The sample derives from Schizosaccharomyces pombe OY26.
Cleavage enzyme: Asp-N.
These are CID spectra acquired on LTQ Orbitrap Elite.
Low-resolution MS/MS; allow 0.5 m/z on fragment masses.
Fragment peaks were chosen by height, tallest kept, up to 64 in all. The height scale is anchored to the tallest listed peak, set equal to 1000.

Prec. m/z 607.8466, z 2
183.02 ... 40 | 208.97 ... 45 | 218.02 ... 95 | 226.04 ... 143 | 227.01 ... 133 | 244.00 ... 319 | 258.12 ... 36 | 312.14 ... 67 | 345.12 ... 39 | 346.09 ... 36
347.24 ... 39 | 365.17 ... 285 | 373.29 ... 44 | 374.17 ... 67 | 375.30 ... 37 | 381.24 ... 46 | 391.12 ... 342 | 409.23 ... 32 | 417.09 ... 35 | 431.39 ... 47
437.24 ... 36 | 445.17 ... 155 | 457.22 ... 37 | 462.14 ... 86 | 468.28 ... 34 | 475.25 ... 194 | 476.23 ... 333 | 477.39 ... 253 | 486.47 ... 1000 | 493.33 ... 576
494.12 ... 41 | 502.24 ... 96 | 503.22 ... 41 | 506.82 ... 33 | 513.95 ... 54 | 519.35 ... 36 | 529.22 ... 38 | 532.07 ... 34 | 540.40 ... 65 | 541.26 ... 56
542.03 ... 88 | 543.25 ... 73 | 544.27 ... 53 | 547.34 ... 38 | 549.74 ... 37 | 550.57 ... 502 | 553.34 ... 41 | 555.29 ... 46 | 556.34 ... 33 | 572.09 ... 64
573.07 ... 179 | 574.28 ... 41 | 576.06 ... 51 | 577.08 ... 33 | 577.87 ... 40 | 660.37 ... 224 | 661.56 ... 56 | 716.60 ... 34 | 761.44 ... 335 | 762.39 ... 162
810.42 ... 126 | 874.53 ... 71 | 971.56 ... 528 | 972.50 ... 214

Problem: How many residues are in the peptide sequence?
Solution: A total of 12 residues.

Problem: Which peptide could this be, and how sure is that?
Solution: DKPLTSAAAGKR
Certainty: very high
Also possible: none found

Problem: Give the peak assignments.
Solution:
- y10++, 486.47
- y10+, 971.56
- y11++, 550.57
- y8+, 761.44
- b2+, 244.00
- y7+, 660.37
- y10+ M+1, 972.50
- y8+ M+1, 762.39
- b2-H2O+, 226.04
- y5+, 502.24
- y9+, 874.53
- y7+ M+1, 661.56
- y4+, 431.39
- b5+, 555.29
- y8++, 381.24
- y5+ M+1, 503.22
- b4-NH3+, 437.24

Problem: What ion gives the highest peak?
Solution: m/z 486.47 is due to y10++, that is, the last 10 residues (PLTSAAAGKR), charge 2+.

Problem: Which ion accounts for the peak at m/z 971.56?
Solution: The peak at m/z 971.56 is assigned to y10+, which represents the last 10 residues (PLTSAAAGKR), charge 1+.

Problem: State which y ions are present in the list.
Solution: y4, y5, y7, y8, y9, y10 and y11.

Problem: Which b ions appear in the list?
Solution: b2 and b5.